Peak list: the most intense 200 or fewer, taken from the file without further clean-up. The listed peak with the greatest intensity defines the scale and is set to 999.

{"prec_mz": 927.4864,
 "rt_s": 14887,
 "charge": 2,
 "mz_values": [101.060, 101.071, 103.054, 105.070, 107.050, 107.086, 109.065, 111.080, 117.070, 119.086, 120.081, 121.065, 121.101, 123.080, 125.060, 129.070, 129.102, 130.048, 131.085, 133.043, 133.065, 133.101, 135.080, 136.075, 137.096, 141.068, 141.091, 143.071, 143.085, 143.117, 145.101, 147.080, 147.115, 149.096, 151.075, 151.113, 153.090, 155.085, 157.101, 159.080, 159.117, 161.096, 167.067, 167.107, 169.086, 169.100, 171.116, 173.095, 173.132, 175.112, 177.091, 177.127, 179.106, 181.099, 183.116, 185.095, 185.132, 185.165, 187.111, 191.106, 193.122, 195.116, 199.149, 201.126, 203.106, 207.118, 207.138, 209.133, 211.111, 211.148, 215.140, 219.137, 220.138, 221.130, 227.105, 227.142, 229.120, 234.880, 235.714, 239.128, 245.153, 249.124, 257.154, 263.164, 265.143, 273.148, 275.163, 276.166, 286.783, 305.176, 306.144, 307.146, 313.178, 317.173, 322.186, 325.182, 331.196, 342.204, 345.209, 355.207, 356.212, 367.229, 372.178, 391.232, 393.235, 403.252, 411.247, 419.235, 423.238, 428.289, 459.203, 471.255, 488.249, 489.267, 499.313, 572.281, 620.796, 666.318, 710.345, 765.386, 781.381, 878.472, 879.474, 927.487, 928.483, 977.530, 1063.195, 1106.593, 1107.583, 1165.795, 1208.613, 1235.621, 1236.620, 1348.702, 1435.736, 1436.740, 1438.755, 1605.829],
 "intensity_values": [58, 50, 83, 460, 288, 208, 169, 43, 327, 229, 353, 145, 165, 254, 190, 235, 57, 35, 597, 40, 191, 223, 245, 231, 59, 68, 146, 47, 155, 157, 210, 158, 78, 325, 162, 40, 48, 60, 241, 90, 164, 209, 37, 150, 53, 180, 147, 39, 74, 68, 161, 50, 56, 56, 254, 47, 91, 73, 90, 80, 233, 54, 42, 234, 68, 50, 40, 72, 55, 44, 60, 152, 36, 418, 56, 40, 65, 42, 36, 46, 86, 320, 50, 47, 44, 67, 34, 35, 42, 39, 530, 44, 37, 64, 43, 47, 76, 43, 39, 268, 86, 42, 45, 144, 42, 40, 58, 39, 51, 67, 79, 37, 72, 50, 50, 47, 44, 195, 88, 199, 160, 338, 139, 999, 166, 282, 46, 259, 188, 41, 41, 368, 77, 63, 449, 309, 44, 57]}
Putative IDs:
  TFGISLEEVLVNEFTR (confident)
Modifications: none
Formula: C84H132N20O27
Calculated monoisotopic mass: 1852.9571 Da
Bond coverage: 12 of 15
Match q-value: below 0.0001
Protein: Rho GTPase-activating protein 36 (ARHGAP36, Q6ZRI8)
Protein positions: 112-127
Measured neutral mass: 1852.958 Da
Order not shown by the fragments: T1-F2, N12-E13, T15-R16
Peak labels: {"927.487": "parent++", "306.144": "b3+", "1435.736": "y12+", "221.130": "a2+", "1235.621": "y10+", "120.081": "imm. F", "878.472": "y7+", "249.124": "b2+", "1436.740": "y12+ 13C", "977.530": "y8+", "1106.593": "y9+", "765.386": "y6+", "666.318": "y5+", "391.232": "a4+", "879.474": "y7+ 13C", "1236.620": "y10+ 13C", "488.249": "b5-H2O+", "1348.702": "y11+", "1605.829": "y14+", "423.238": "y3+", "489.267": "y8++", "372.178": "internal-LEE", "307.146": "b3+ 13C", "342.204": "internal-EVL", "419.235": "b4+", "276.166": "y2+"}

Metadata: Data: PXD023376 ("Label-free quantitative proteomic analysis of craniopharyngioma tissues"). Taxonomy: Homo sapiens. Digested with trypsin. The spectra come from Q Exactive Plus, and fragmentation was by HCD.